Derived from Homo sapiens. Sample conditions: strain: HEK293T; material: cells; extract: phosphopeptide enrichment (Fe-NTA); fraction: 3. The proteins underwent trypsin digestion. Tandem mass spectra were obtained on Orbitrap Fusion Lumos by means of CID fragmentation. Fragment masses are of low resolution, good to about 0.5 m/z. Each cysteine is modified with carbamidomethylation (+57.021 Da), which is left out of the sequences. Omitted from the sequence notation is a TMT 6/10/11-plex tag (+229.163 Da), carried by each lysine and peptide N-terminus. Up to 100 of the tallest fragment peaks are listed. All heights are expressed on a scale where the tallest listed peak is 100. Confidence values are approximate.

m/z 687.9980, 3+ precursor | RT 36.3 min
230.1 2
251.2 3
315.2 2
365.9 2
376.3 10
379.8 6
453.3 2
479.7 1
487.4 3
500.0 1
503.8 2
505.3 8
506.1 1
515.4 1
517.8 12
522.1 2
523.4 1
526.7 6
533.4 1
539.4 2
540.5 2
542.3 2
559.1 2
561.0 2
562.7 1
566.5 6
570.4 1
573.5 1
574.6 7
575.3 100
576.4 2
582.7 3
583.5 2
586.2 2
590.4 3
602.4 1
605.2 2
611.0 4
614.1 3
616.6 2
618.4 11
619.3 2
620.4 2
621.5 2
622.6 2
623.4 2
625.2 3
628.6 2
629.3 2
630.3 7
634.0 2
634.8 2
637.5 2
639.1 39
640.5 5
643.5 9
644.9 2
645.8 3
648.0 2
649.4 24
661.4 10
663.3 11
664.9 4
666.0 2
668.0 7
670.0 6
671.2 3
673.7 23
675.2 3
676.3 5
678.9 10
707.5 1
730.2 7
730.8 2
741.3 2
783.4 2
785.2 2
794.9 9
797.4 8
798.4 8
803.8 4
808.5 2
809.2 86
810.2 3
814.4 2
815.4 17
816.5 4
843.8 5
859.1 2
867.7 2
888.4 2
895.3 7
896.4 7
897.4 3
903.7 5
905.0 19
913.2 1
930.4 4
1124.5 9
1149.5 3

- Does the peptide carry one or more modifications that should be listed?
  Yes, it bears phosphorylation on S9.

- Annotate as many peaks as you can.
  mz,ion
376.3,y1+
505.3,y2+
506.1,y2+ isotope
517.8,b6++
575.3,b7++
618.4,y3+
619.3,y3+ isotope
639.1,b8++
673.7,b9-H3PO4++
794.9,b11-H3PO4++
815.4,y5-H3PO4+
816.5,y5-H3PO4+ isotope
896.4,y5-NH3+
897.4,y5-NH3+ isotope
930.4,y6-H3PO4+
1149.5,b7+

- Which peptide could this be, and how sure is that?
  NREEFEDQS[Phospho]LEK
Reliability: secure

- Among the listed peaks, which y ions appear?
  y1, y2 and y3.